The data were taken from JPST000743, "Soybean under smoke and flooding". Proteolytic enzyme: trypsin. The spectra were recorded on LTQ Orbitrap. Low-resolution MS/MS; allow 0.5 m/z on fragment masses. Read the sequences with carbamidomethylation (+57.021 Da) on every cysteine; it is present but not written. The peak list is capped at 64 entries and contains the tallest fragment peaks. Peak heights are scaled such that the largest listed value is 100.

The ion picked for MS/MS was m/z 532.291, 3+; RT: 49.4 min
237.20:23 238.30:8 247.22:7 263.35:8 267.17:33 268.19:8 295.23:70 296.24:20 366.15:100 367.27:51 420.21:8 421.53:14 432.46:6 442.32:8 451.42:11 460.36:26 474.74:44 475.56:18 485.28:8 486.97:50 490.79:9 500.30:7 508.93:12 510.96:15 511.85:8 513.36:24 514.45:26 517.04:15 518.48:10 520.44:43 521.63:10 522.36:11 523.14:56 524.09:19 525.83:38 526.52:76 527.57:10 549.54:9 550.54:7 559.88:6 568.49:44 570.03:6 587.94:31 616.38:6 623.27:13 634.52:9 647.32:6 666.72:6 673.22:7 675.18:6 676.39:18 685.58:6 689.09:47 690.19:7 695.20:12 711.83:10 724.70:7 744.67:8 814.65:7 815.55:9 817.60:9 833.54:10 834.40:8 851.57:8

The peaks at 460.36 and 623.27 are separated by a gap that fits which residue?
For a gap of 162.91, the match is tyrosine (Y), with residue mass 163.06.

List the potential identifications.
1. ATSSIYPLQNVFVR, almost certain, 99%

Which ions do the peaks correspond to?
parent-H2O^3 at 526.52, y(8)^2 at 486.97, y(9)^2 at 568.49, y(4) at 520.44, b(11)^2 at 587.94, b(5) at 460.36, y(3) at 421.53, b(6) at 623.27, y(4) iso1 at 521.63, b(8) at 833.54, y(5) at 634.52, b(8)-H2O at 815.55, b(5)-H2O at 442.32